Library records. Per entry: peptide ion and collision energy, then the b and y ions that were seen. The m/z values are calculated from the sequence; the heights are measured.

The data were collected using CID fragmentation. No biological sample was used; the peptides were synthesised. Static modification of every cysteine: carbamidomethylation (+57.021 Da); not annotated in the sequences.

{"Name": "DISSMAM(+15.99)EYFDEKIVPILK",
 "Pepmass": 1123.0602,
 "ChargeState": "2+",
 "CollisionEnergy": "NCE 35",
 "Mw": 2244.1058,
 "mass": [373.281,470.334,527.829,534.223,569.402,601.363,605.260,682.486,747.416,752.295,782.321,810.581,820.934,838.863,856.452,881.338,888.397,921.973,936.923,939.624,965.489,993.465,1009.005,1044.401,1050.007,1054.651,1065.547,1191.470,1201.719,1306.497,1364.782,1435.539,1493.825,1563.634,1640.860,1676.718,1711.898,1775.787,1842.938,1872.839,1985.923],
 "intensity": [0.050,1.000,0.020,0.040,0.210,0.030,0.030,0.110,0.040,0.060,0.050,0.200,0.040,0.090,0.090,0.140,0.070,0.190,0.030,0.500,0.170,0.090,0.340,0.220,0.170,0.290,0.370,0.110,0.320,0.120,0.300,0.130,0.220,0.070,0.100,0.210,0.240,0.830,0.010,0.020,0.070],
 "ion": ["y3","y4","y9++","b5","y5","y10++","b6","y6","y12++","b7","b13++","y7","y13++","b14++","y14++","b8","b15++","y15++","b16++","y8","y16++","b17++","y17++","b9","b18++","y9","y18++","b10","y10","b11","y11","b12","y12","b13","y13","b14","y14","b15","y15","b16","b17"]}

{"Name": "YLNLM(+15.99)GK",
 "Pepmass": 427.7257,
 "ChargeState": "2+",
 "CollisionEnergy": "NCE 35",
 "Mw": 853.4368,
 "mass": [204.134,277.155,351.170,391.198,464.254,504.282,578.297,651.317,691.381],
 "intensity": [0.020,0.330,0.050,0.060,0.100,0.010,1.000,0.020,0.080],
 "ion": ["y2","b2","y3","b3","y4","b4","y5","b5","y6"]}

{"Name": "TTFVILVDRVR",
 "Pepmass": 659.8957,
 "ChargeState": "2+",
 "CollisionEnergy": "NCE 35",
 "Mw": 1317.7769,
 "mass": [274.187,322.696,350.171,379.238,430.288,435.780,449.239,485.314,523.306,545.315,558.848,562.324,572.840,609.372,644.384,675.408,757.468,774.476,870.552,889.503,969.620,1045.604,1116.689,1144.672],
 "intensity": [0.180,0.020,0.120,0.050,1.000,0.080,0.180,0.090,0.030,0.080,0.120,0.120,0.020,0.060,0.080,0.100,0.120,0.080,0.080,0.100,0.020,0.100,0.060,0.180],
 "ion": ["y2","y5++","b3","y6++","y3","y7++","b4","y8++","b9++","y4","y9++","b5","b10++","y10++","y5","b6","y6","b7","y7","b8","y8","b9","y9","b10"]}

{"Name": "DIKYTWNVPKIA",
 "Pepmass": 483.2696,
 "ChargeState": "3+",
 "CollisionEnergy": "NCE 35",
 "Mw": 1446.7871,
 "mass": [203.139,214.647,229.118,264.181,321.203,357.213,404.205,414.242,428.287,461.227,464.766,510.761,527.355,610.345,621.324,623.335,641.398,679.877,807.404,921.446],
 "intensity": [0.045,0.045,0.091,0.034,0.080,0.068,0.409,0.011,1.000,0.432,0.409,0.795,0.136,0.295,0.057,0.045,0.284,0.182,0.080,0.102],
 "ion": ["y2","y4++","b2","y5++","y6++","b3","b6++","y7++","y4","b7++","y8++","b8++","y5","y10++","b5","b10++","y6","b11++","b6","b7"]}

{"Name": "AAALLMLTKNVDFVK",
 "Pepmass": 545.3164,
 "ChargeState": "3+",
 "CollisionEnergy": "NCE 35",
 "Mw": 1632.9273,
 "mass": [214.119,327.203,393.250,425.245,440.287,457.281,475.769,508.277,514.302,532.311,563.836,571.327,597.831,607.345,654.373,684.411,710.915,721.388,746.434,781.952,785.459,1027.597],
 "intensity": [0.054,0.054,0.027,0.041,0.081,0.041,0.027,0.081,0.054,0.041,0.014,0.095,0.068,0.041,0.243,0.027,0.176,0.243,1.000,0.122,0.027,0.014],
 "ion": ["b3","b4","y3","y7++","b5","b9++","y8++","y4","b10++","y9++","b11++","b6","y10++","y5","y11++","b7","y12++","y6","y13++","y14++","b8","b10"]}

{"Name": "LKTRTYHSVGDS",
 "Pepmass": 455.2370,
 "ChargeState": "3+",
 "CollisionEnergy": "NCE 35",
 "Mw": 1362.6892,
 "mass": [221.077,242.186,278.098,377.167,382.664,433.188,464.199,494.272,543.806,561.762,572.317,600.383,601.258,625.810,629.831],
 "intensity": [0.030,0.050,0.020,0.040,0.040,0.030,0.020,0.080,0.210,0.520,0.340,0.020,0.020,0.080,1.000],
 "ion": ["y2","b2","y3","y4","y7++","y8++","y5","b8++","b9++","y10++","b10++","b5","y6","y11++","b11++"]}

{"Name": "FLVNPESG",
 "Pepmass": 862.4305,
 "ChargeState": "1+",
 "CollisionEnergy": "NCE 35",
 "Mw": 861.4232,
 "mass": [261.160,292.114,360.228,389.167,474.271,503.210,571.324,602.278,700.366,715.362,787.398],
 "intensity": [0.062,0.031,0.062,1.000,0.458,0.688,0.062,0.188,0.479,0.021,0.594],
 "ion": ["b2","y3","b3","y4","b4","y5","b5","y6","b6","y7","b7"]}

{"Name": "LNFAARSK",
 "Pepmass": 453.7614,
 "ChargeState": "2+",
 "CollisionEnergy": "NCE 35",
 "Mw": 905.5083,
 "mass": [147.113,228.134,234.145,340.198,375.203,380.709,390.246,397.219,446.240,461.283,517.277,532.320,673.378,679.389,760.410,793.432],
 "intensity": [0.020,0.530,0.070,0.250,0.250,0.020,0.090,0.570,0.170,0.310,0.020,0.720,0.060,1.000,0.060,0.080],
 "ion": ["y1","b2","y2","y6++","b3","b7++","y3","y7++","b4","y4","b5","y5","b6","y6","b7","y7"]}

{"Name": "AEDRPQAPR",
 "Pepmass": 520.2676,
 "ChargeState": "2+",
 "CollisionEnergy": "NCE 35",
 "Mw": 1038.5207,
 "mass": [175.119,201.087,272.172,284.664,316.114,343.209,362.714,384.685,420.228,433.212,471.267,472.215,484.749,568.320,569.268,697.326,724.421,768.363,865.416],
 "intensity": [0.030,0.020,0.060,0.030,0.010,0.040,0.640,0.030,1.000,0.030,0.090,0.130,0.130,0.330,0.100,0.030,0.020,0.090,0.040],
 "ion": ["y1","b2","y2","y5++","b3","y3","y6++","b7++","y7++","b8++","y4","b4","y8++","y5","b5","b6","y6","b7","b8"]}

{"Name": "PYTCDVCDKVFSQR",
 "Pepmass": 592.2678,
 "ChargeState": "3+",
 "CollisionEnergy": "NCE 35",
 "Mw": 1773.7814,
 "mass": [261.123,362.171,382.724,390.210,440.238,520.253,522.202,537.278,569.787,619.763,627.301,636.346,637.229,707.316,736.297,757.840,764.441,839.372,879.468,1011.355,1139.450],
 "intensity": [0.090,0.020,0.060,0.060,0.020,0.050,0.040,0.190,0.330,0.090,0.050,0.120,0.140,0.140,0.060,1.000,0.030,0.340,0.040,0.050,0.020],
 "ion": ["b2","b3","y6++","y3","y7++","y8++","b4","y4","y9++","b10++","y10++","y5","b5","y11++","b6","y12++","y6","y13++","y7","b8","b9"]}

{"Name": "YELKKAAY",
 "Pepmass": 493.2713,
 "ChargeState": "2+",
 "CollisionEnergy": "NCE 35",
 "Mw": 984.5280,
 "mass": [182.081,253.118,293.113,324.155,331.697,347.218,367.216,402.734,406.197,411.740,452.250,534.292,580.345,662.387,693.429,733.424,804.461,822.472],
 "intensity": [0.160,0.070,0.560,0.020,0.020,0.250,0.020,0.360,0.060,0.340,0.190,0.020,0.300,0.040,1.000,0.100,0.180,0.110],
 "ion": ["y1","y2","b2","y3","b5++","y6++","b6++","b7++","b3","y7++","y4","b4","y5","b5","y6","b6","b7","y7"]}

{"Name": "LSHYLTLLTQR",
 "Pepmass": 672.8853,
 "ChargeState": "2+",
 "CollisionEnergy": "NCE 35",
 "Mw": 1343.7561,
 "mass": [303.178,338.182,404.225,414.734,501.246,517.309,572.827,585.830,614.330,616.343,630.393,715.377,731.441,828.461,844.525,941.545,1007.588,1042.593,1144.647,1170.652],
 "intensity": [0.030,0.120,0.160,0.030,0.150,0.150,1.000,0.020,0.200,0.160,0.180,0.080,0.380,0.090,0.400,0.150,0.360,0.030,0.010,0.020],
 "ion": ["y2","b3","y3","b7++","b4","y4","y9++","b10++","b5","y10++","y5","b6","y6","b7","y7","b8","y8","b9","y9","b10"]}